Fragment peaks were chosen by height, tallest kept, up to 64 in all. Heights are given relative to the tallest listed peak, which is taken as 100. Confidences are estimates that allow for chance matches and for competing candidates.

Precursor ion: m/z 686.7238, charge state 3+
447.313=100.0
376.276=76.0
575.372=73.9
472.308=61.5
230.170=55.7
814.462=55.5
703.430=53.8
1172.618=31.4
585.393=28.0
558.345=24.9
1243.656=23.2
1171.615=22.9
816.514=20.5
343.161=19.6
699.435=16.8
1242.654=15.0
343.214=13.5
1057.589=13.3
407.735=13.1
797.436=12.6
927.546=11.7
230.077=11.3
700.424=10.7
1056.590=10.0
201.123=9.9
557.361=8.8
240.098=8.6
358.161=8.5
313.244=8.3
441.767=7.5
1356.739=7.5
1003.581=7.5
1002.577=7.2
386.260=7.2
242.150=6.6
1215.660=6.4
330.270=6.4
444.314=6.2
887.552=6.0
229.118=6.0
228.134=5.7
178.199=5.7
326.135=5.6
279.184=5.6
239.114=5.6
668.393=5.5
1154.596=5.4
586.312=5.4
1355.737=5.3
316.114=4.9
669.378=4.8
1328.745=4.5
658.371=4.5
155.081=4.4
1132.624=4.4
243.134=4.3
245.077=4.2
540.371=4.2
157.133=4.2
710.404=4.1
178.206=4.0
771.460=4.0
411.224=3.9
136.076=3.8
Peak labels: y1 +K(+229.16) at 376.276 | y2 +A at 447.313 | y3 +Q at 575.372 | y4 +Q at 703.430 | y5 +L at 816.514 | y6 +A at 887.552 | y7 +D at 1002.577 | b2 +NK(+229.16) at 472.308 | b3 +L at 585.393 | b4 +N at 699.435 | b5 +D at 814.462 | b5^2+ at 407.735 | b6 +L at 927.546 | b7 +E at 1056.590 | b8 +D at 1171.615 | b8^2+ at 586.312 | b9 +A at 1242.654 | b10 +L at 1355.737 | y3-18 at 557.361 | y3-17 at 558.345 | b5-17 at 797.436 | b8-17 at 1154.596 | a2 at 444.314 | internal DL-28 at 201.123 | internal LN at 228.134 | internal DL at 229.118 | internal ND at 230.077 | internal LQ at 242.150 | internal LE at 243.134 | internal ED at 245.077 | internal EDA at 316.114 | internal LND at 343.161 | internal DLE at 358.161 | internal K(+229.16)LND at 700.424 | tag ion at 230.170 | y7 isotope at 1003.581 | b8 isotope at 1172.618 | b10 isotope at 1356.739
Putative IDs:
1. NK(+229.16)LNDLEDALQQAK(+229.16) (almost certain, 99%)
Mods: a TMT 6/10/11-plex tag on K2 and a TMT 6/10/11-plex tag on K14
Formula: C83[13C]8H154N22[15N]2O29
Calculated mass: 2057.1523 Da
Precursor mass error: -1.3 ppm
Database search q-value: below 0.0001
From protein: Keratin, type II cytoskeletal 1 (KRT1, P04264)
Precursor neutral mass: 2057.150 Da
Order not fixed by the main ion series: N1-K2

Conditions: The sample derives from Mus musculus. Digest: trypsin. Mass spectrometer: Orbitrap Fusion Lumos. Fragmentation method: HCD.